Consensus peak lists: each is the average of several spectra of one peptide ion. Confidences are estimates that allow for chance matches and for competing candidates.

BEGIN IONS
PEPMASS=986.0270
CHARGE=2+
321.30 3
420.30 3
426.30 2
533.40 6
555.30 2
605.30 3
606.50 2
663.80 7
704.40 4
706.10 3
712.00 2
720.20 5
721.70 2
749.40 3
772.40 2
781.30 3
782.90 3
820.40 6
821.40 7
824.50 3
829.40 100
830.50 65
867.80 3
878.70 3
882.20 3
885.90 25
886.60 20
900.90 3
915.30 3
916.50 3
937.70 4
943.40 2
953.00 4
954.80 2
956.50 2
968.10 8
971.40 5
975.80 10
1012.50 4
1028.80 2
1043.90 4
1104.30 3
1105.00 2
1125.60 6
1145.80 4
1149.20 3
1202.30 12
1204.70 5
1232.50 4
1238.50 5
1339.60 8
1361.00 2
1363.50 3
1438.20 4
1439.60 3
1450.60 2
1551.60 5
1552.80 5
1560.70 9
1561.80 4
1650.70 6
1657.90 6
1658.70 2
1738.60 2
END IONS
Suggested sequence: AEIPPCKEETNLIIVSSK
Probability correct: 99%
Elemental formula: C86H147N21O29S
Calculated monoisotopic mass: 1970.0394 Da
Share of listed intensity explained: 37%
Source protein: Vitellogenin-1 (VTG1, P87498)
Species: Gallus gallus
Order taken from the database: A1-E2, P5-K7, E8-I14, S16-K18
Peaks accounted for:
420.30	y4
829.40	y15²⁺
885.90	y16²⁺
956.50	y9-H2O
1232.50	y11
1551.60	b14
1560.70	y14
1561.80	y14 13C
1650.70	b15
1657.90	y15

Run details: Species sampled: Gallus gallus. Dissociation method: CID. Low-resolution MS/MS; allow 0.5 m/z on fragment masses.